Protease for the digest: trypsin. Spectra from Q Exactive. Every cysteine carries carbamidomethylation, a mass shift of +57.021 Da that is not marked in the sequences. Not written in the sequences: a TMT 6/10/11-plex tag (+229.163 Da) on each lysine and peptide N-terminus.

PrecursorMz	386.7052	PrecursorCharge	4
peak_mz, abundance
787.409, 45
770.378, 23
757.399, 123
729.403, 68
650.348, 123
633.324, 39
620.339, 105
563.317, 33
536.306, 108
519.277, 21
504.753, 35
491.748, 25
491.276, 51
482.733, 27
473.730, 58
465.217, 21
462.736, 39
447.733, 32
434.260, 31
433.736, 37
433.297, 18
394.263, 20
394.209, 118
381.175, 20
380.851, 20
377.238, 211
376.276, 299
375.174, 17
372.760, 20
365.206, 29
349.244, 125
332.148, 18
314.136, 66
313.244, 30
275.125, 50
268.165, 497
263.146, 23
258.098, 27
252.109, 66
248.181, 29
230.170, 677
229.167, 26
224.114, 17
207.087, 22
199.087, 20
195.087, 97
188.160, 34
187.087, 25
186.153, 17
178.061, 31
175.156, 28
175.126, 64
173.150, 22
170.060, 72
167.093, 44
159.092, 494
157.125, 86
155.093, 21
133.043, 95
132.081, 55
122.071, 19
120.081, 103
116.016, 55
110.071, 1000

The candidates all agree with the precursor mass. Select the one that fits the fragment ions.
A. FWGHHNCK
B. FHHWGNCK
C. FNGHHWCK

Answer: A
Compare the matched b and y ions: 12 for A, 6 for B and 5 for C.

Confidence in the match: confident
Annotation: 110.071 = immonium H, 120.081 = immonium F, 133.043 = immonium C(cam), 159.092 = immonium W, 167.093 = int(GH-CO), 195.087 = int(GH), 224.114 = int(HN-CO), 230.170 = intact tag, 252.109 = int(HN), 275.125 = int(HH), 332.148 = int(GHH), 349.244 = a1, 376.276 = y1, 377.238 = b1, 394.209 = y4++, 447.733 = b5++, 462.736 = y5++, 482.733 = y6-NH3++, 504.753 = b6++, 519.277 = y2-NH3, 536.306 = y2, 563.317 = b2, 620.339 = b3, 633.324 = y3-NH3, 650.348 = y3, 729.403 = a4, 757.399 = b4, 770.378 = y4-NH3, 787.409 = y4